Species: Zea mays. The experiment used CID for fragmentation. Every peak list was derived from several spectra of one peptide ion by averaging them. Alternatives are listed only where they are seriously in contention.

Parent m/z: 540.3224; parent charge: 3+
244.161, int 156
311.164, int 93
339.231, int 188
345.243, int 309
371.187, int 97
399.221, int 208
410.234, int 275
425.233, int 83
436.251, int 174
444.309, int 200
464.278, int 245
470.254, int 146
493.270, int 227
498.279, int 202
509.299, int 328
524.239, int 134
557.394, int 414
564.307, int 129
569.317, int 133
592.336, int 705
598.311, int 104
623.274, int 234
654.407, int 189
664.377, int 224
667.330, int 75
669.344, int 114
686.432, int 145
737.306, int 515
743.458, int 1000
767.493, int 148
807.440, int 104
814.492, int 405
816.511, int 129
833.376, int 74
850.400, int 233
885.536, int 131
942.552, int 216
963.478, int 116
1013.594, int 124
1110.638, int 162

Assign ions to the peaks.
345.243  y3
444.309  y4
557.394  y5
686.432  y6
743.458  y7
814.492  y8
885.536  y9
942.552  y10
1013.594  y11
1110.638  y12
311.164  b4
410.234  b5
509.299  b6
498.279  y11-H2O++
371.187  int AGEL
399.221  int GELV
464.278  int PAVVP

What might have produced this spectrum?
AAPAVVPAGAAGELVVVK
Estimated confidence: 99%

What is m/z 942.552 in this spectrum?
The peak at m/z 942.552 belongs to y10, i.e. the last 10 residues (GAAGELVVVK), charge 1+.

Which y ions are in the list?
y3, y4, y5, y6, y7, y8, y9, y10, y11 and y12.